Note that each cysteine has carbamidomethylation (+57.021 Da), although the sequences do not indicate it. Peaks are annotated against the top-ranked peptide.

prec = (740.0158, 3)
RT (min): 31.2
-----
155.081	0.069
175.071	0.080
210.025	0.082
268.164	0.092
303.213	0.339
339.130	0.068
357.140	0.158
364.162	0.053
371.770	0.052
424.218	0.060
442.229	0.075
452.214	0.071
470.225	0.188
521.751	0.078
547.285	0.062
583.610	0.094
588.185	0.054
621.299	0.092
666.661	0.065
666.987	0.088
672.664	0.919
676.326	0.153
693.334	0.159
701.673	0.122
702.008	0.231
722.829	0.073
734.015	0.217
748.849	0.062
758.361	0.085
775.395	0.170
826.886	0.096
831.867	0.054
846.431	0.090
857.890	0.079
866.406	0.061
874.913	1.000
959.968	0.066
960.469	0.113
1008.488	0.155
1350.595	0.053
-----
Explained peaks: 874.913 (y15(2+)), 672.664 (y18(3+)), 303.213 (y2), 702.008 (y19(3+) iso1), 734.015 (precursor-H2O(3+)), 470.225 (b5), 775.395 (y6), 693.334 (y12(2+)), 357.140 (b4), 1008.488 (y18(2+)), 676.326 (y5), 701.673 (y19(3+)), 960.469 (y17(2+) iso1), 268.164 (int(PGL)), 846.431 (y7), 758.361 (y6-NH3), 175.071 (a2), 442.229 (a5), 452.214 (b5-H2O), 155.081 (int(PG)), 339.130 (b4-H2O), 959.968 (y17(2+)), 547.285 (y4), 748.849 (y13-H2O(2+)), 866.406 (y15-NH3(2+)), 364.162 (int(PHE))
Match: DSPGLPHEPGQEQAVEEDKR, probability 99%
Modifications: none
Formula: C92H144N28O36
Calculated mass: 2217.0298 Da
Mass error: -1.9 ppm
Matched intensity: 83%
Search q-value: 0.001
Stretches of unproven order: P6-E8, P9-Q13, E17-D18, K19-R20

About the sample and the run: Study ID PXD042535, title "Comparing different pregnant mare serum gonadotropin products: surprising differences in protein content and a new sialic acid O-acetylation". Organism(s): Equus caballus. The study compares the protein composition and the site-specific N-glycosylation of four commercial pregnant mare serum gonadotropin (equine chorionic gonadotropin) products by proteomics. Each product is one run, analysed for protein identification and glycopeptides. Recorded for this sample: material: pregnant mare serum gonadotropin product; product: company C. The protease used was trypsin. Mass spectrometer used: Q Exactive.